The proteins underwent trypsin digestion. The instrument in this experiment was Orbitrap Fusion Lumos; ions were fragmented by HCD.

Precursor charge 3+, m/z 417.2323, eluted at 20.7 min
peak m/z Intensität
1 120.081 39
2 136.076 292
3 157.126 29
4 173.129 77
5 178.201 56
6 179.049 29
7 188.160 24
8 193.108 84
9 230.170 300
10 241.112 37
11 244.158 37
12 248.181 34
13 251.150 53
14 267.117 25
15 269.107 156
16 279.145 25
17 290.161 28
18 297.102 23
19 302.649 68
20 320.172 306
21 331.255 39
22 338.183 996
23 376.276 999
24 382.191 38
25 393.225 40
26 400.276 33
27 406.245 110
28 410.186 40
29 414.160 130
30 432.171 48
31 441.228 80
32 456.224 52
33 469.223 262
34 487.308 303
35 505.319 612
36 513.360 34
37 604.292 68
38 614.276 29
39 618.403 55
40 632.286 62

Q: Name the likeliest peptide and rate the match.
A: SLHMYLEK(+229.16), 99%

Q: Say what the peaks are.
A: Imm-Y 136.076, a2 173.129, whole tag 230.170, int(HM-CO) 241.112, y2-H2O²⁺ 244.158, int(LH) 251.150, int(HM) 269.107, b3-H2O 320.172, b3 338.183, y1 376.276, int(LHM) 382.191, int(HMY) 432.171, a4 441.228, b4 469.223, y2-H2O 487.308, y2 505.319, a5 604.292, b5-H2O 614.276, y3 618.403, b5 632.286